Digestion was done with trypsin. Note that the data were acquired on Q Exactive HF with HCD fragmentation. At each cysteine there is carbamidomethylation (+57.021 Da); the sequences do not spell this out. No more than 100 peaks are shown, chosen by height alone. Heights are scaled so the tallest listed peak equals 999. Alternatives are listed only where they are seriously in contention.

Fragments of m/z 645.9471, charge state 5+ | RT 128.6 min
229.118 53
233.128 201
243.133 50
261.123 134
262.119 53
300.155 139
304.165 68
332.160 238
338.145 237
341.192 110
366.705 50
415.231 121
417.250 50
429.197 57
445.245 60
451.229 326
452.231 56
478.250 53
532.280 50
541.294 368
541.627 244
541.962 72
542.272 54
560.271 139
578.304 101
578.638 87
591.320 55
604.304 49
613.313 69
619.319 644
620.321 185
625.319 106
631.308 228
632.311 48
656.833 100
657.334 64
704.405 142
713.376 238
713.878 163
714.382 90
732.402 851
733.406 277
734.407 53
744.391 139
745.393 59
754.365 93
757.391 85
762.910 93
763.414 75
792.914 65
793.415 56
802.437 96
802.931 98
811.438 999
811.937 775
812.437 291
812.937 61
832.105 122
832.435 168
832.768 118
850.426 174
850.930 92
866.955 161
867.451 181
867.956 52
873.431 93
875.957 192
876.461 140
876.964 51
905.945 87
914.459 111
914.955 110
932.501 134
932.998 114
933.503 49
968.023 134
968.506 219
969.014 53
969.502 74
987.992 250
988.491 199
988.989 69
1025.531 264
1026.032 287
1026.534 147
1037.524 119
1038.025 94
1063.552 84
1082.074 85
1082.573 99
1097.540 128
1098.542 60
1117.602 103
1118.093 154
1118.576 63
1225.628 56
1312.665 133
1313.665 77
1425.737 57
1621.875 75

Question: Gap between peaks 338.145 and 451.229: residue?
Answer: gap=113.084; residue=leucine or isoleucine (L/I); residue mass=113.084

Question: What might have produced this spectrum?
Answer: AHELPALPYAIDALEPVISKETLEFHHGK
Estimated confidence: 99%

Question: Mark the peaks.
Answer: 229.118 internal ID, 233.128 internal PY-CO, 243.133 internal EL, 261.123 internal PY, 300.155 internal AID, 332.160 internal PYA, 338.145 b3, 341.192 y3, 366.705 b7²⁺, 415.231 b8²⁺, 429.197 internal DALE, 445.245 internal ALPY, 451.229 b4, 452.231 b4 13C, 478.250 y4, 532.280 b10²⁺, 541.294 y14³⁺, 541.627 y14³⁺ 13C, 541.962 y14³⁺ 13C2, 560.271 internal PYAID, 591.320 a6, 613.313 y10²⁺, 619.319 b6, 620.321 b6 13C, 625.319 y5, 631.308 internal PYAIDA, 632.311 internal PYAIDA 13C, 656.833 y11²⁺, 657.334 y11²⁺ 13C, 704.405 a7, 713.376 y12²⁺, 713.878 y12²⁺ 13C, 714.382 y12²⁺ 13C2, 732.402 b7, 733.406 b7 13C, 734.407 b7 13C2, 754.365 y6, 762.910 y13²⁺, 763.414 y13²⁺ 13C, 802.437 y14-H2O²⁺, 802.931 y14-H2O²⁺ 13C, 811.438 y14²⁺, 811.937 y14²⁺ 13C, 812.437 y14²⁺ 13C2, 812.937 y14²⁺ 13C3, 832.105 y22³⁺, 832.435 y22³⁺ 13C, 832.768 y22³⁺ 13C2, 850.426 y7-NH3, 866.955 y15-H2O²⁺, 867.451 y15-H2O²⁺ 13C, 867.956 y15-H2O²⁺ 13C2, 875.957 y15²⁺, 876.461 y15²⁺ 13C, 876.964 y15²⁺ 13C2, 932.501 y16²⁺, 932.998 y16²⁺ 13C, 933.503 y16²⁺ 13C2, 968.023 y17²⁺, 1025.531 y18²⁺, 1026.032 y18²⁺ 13C, 1026.534 y18²⁺ 13C2, 1063.552 b10, 1082.074 y19²⁺, 1082.573 y19²⁺ 13C, 1097.540 y9, 1098.542 y9 13C, 1117.602 y20²⁺, 1225.628 y10, 1312.665 y11, 1313.665 y11 13C, 1425.737 y12, 1621.875 y14

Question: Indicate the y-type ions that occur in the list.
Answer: y3, y4, y5, y6, y9, y10, y11, y12, y13, y14, y15, y16, y17, y18, y19, y20 and y22.

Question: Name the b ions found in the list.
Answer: b3, b4, b6, b7, b8 and b10.

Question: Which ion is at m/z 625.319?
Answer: Ion: y5. m/z: 625.319. Corresponds to the last 5 residues (FHHGK), charge 1+.

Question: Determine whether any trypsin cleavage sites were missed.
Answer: The enzyme failed to cut after K20, giving a count of 1.